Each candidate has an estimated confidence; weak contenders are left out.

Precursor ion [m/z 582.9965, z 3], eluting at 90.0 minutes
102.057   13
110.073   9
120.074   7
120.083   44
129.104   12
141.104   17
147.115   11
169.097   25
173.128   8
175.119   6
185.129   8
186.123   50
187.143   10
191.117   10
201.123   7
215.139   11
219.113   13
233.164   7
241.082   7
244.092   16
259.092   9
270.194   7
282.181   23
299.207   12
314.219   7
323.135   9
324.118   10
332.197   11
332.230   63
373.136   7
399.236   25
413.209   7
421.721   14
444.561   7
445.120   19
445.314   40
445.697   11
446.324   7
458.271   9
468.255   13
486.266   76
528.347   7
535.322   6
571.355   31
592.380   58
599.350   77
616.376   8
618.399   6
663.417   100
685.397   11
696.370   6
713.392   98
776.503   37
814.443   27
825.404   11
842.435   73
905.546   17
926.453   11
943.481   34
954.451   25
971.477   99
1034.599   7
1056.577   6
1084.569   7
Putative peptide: RIESLNEEIAFLK(+57.02)K
Estimated probability: 80%
Other candidates: RIESLNEEIAFLKK(+57.02) [10%]
The doubt is over which residue is modified.
Species: Homo sapiens
What each peak is, taking the likeliest candidate: {"120.083": "immonium F", "147.115": "y1", "173.128": "SL-CO internal", "185.129": "IA internal", "191.117": "b3-H2O++", "201.123": "SL internal", "219.113": "AF internal", "241.082": "EE-H2O internal", "244.092": "NE internal", "259.092": "EE internal", "270.194": "b2", "299.207": "LK(+57.02) internal", "314.219": "y2-H2O", "332.197": "IAF internal", "332.230": "y2", "373.136": "NEE internal", "399.236": "b3", "413.209": "b7-NH3++", "421.721": "b7++", "445.314": "y3", "458.271": "a4", "468.255": "b4-H2O", "486.266": "b4", "571.355": "a5", "592.380": "y4", "599.350": "b5", "663.417": "y5", "685.397": "a6", "696.370": "b6-NH3", "713.392": "b6", "776.503": "y6", "814.443": "a7", "825.404": "b7-NH3", "842.435": "b7", "905.546": "y7", "943.481": "a8", "954.451": "b8-NH3", "971.477": "b8", "1034.599": "y8", "1084.569": "b9"}

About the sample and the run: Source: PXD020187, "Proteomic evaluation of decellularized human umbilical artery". Taxonomy: Homo sapiens. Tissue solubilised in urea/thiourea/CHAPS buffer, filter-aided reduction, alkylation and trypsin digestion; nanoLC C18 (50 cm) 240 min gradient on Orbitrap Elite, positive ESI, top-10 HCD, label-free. Experimental condition: material: umbilical artery; treatment: native (not decellularized). Proteins were digested with trypsin. Fragmentation method: HCD.